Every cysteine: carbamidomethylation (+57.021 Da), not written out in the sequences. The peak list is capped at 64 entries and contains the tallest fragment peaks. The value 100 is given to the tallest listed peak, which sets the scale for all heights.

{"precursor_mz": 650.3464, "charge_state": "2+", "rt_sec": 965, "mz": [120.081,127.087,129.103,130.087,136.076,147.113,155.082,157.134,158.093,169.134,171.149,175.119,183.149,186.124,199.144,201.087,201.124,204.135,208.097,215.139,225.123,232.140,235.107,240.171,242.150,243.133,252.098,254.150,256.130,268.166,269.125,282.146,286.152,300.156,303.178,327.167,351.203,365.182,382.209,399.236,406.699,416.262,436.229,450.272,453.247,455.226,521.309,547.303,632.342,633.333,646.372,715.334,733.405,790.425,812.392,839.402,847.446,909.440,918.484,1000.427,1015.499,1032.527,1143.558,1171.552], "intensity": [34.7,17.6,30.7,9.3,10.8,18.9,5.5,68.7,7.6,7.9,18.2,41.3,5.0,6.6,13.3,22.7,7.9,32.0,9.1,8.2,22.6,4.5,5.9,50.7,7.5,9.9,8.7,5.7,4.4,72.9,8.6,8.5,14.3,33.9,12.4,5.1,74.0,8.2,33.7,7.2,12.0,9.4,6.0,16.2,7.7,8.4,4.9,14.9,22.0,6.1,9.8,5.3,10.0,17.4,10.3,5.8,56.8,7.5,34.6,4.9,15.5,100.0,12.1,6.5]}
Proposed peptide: [+26.0157]-IQNAGGSVMIQR
Certainty: high
Matched intensity: 46%; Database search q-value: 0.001; Neutral mass: 1298.678 Da; Residues whose order the peaks leave open: I1-Q2
Ion assignments: 175.119 = y1, 303.178 = y2, 416.262 = y3, 547.303 = y4, 646.372 = y5, 733.405 = y6, 790.425 = y7, 847.446 = y8, 918.484 = y9, 1032.527 = y10, 268.166 = b2, 382.209 = b3, 453.247 = b4, 158.093 = y1-NH3, 286.152 = y2-NH3, 399.236 = y3-NH3, 1015.499 = y10-NH3, 1143.558 = y11-NH3, 365.182 = b3-NH3, 240.171 = a2, 242.150 = int(IQ)

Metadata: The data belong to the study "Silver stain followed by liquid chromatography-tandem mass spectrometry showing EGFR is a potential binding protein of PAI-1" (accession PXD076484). The sample is from Homo sapiens. The sample: strain: Panc-1; material: pancreatic ductal adenocarcinoma cells; treatment: pull-down with bait Flag-PAI-1; extract: anti-Flag immunoprecipitate. Enzyme: trypsin. MS instrument: Q Exactive Plus | fragmentation: HCD.